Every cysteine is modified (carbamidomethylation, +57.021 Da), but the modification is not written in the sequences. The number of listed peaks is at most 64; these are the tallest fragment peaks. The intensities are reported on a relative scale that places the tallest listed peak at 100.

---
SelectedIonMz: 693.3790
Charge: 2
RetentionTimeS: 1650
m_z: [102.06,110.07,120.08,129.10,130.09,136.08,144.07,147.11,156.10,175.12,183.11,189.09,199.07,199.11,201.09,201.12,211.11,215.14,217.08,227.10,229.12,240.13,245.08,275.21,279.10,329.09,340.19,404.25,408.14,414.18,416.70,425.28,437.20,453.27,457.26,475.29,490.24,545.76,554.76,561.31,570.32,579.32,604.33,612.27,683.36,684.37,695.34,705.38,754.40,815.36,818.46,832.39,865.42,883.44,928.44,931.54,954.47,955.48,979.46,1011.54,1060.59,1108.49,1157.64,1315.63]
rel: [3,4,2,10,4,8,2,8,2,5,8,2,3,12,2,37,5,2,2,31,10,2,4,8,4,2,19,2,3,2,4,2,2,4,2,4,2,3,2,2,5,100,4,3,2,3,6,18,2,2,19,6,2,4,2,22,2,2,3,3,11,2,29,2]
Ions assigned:
  147.11 y1
  275.21 y2
  404.25 y3
  475.29 y4
  604.33 y5
  705.38 y6
  818.46 y7
  931.54 y8
  1060.59 y9
  1157.64 y10
  579.32 y10++
  229.12 b2
  129.10 y1-H2O
  130.09 y1-NH3
  570.32 y10-H2O++
  211.11 b2-H2O
  437.20 b4-H2O
  102.06 a1
  201.12 a2
  684.37 parent-H2O++
  199.11 internal-PE-CO
  201.09 internal-EA
  215.14 internal-LT
  227.10 internal-PE
  340.19 internal-PEL
  453.27 internal-PELL
  683.36 internal-PELLTE
Suggested sequence: EVPELLTEAEKK [firm, 99%]
Modified residues: none
Mass error: -1.1 ppm
Bonds covered: 10 of 11
From protein: Bifunctional purine biosynthesis protein ATIC (ATIC, P31939)
Location: 514-525
Protein's organism: Homo sapiens
Precursor neutral mass: 1384.743 Da
Residues whose order the peaks leave open: E1-V2

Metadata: Sample organism: Homo sapiens. Sample conditions: run type: fraction series; strain: Hep3B; material: cells; health: hepatocellular carcinoma; method: Q Exactive, data-dependent LC-MS/MS; fraction: fraction 20. Peptide fragmentation: HCD.